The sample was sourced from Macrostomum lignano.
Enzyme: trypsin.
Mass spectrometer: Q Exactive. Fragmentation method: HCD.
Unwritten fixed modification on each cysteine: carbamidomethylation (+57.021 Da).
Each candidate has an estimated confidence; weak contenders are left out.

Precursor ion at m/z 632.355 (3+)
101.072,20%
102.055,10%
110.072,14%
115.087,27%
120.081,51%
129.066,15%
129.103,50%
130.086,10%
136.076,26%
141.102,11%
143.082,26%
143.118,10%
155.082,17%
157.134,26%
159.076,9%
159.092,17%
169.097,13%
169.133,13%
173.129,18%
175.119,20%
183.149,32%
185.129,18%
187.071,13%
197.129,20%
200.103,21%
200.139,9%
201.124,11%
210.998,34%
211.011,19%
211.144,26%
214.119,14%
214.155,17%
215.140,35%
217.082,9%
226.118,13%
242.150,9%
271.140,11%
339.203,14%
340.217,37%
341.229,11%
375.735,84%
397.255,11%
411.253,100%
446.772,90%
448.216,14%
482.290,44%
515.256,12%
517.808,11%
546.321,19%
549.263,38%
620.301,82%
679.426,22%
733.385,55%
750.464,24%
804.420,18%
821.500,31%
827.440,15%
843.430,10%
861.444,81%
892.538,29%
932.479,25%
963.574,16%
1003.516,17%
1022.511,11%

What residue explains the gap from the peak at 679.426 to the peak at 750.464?
With a residue mass of 71.037, alanine (A) matches the gap of 71.038.

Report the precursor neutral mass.
Neutral mass: 1894.043 Da; formula: (m/z − 1.00728) × 3.

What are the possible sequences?
LARPLQAAAAAGALATRGES
Match confidence: almost certain, 99%

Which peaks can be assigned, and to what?
y_4: 448.216
y_5: 549.263
y_6: 620.301
y_7: 733.385
y_8: 804.420
y_9: 861.444
y_10: 932.479
y_11: 1003.516
b_2: 185.129
b_3: 341.229
b_6: 679.426
b_6²⁺: 340.217
b_7: 750.464
b_7²⁺: 375.735
b_8: 821.500
b_8²⁺: 411.253
b_9: 892.538
b_9²⁺: 446.772
b_10: 963.574
b_10²⁺: 482.290
b_11²⁺: 517.808
b_12²⁺: 546.321
y_2-H2O: 217.082
y_9-H2O: 843.430
a_2: 157.134
internal AA-CO: 115.087
internal AG: 129.066
internal AA: 143.082
internal GE-CO: 159.076
internal PL-CO: 183.149
internal GE: 187.071
internal QA: 200.103
internal PL: 211.144
internal AAA: 214.119
internal LQ-CO: 214.155
internal LQ: 242.150
internal QAA: 271.140
internal PLQ: 339.203
imm(Q): 101.072
imm(E): 102.055